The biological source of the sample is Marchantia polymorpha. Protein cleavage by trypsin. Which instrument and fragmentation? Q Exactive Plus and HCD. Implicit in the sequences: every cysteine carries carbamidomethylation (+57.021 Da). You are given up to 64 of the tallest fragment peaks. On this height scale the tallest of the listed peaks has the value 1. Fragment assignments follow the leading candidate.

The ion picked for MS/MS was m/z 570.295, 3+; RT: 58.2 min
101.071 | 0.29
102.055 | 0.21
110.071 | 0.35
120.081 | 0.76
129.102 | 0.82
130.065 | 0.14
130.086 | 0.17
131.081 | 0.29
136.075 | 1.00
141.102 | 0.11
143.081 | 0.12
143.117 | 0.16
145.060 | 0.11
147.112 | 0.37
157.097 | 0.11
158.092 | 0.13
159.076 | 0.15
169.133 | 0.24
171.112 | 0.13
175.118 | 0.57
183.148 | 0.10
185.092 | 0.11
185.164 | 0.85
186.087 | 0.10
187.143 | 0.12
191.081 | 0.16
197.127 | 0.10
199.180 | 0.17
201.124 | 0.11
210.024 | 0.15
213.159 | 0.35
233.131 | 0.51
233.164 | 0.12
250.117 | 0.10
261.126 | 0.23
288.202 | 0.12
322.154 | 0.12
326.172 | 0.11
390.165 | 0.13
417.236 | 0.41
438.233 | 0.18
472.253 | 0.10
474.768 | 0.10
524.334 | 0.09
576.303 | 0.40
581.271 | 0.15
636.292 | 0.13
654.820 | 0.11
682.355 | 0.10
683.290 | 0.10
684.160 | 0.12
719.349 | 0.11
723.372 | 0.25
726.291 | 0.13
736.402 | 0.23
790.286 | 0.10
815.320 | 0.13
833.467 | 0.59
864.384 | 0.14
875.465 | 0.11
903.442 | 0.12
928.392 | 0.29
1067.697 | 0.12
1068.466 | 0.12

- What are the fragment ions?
  * 833.467 = y7
* 175.118 = y1
* 233.131 = a2
* 417.236 = y7++
* 110.071 = immonium H
* 101.071 = immonium Q
* 261.126 = b2
* 736.402 = y6
* 102.055 = immonium E
* 158.092 = y1-NH3
* 390.165 = b3
* 288.202 = y2
* 326.172 = b3-CH4SO
* 472.253 = y8-H2O++
* 197.127 = b2-CH4SO
* 524.334 = y4

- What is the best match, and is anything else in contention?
  1. M(ox)IETLGSQPPDHVLR (confident, 99%)

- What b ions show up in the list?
  b2 and b3.

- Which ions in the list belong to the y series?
  y1, y2, y4, y6 and y7.

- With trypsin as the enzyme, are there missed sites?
  Zero.